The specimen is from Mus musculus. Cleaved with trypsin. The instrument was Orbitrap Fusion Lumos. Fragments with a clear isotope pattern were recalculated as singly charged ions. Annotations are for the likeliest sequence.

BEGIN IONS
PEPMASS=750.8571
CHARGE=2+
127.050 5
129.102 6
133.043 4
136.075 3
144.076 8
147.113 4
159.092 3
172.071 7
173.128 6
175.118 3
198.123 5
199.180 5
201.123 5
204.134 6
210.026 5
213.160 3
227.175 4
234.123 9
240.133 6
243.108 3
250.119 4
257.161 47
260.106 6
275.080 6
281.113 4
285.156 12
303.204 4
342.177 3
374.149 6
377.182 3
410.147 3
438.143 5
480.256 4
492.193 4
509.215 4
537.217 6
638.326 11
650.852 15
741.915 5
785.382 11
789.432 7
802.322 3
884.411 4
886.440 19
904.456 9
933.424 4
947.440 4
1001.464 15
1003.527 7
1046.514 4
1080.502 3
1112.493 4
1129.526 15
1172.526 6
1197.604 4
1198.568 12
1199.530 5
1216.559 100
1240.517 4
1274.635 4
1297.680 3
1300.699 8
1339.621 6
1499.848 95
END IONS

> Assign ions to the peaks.
y1+ +R = 175.118 | y4+ +TFG = 480.256 | y6+ +GT = 638.326 | y8+ +TF = 886.440 | y9+ +D = 1001.464 | y10+ +Q = 1129.526 | y11+ +S = 1216.559 | b1+ +[Carbamidomethyl]-N = 172.071 | b2+ +I = 285.156 | y10-NH3+ = 1112.493 | y11-NH3+ = 1199.530 | a1+ = 144.076 | a2+ = 257.161 | int. IS-CO = 173.128 | int. IS = 201.123

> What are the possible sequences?
[Carbamidomethyl]-NISQDTFGTTFGR
Reliability: 90%

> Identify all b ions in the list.
b1 and b2.

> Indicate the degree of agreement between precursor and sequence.
theoretical_mz=750.8575; error=-0.5 ppm.

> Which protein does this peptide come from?
Ribosome production factor 2 homolog (Rpf2, Q9JJ80), residues 253 to 265.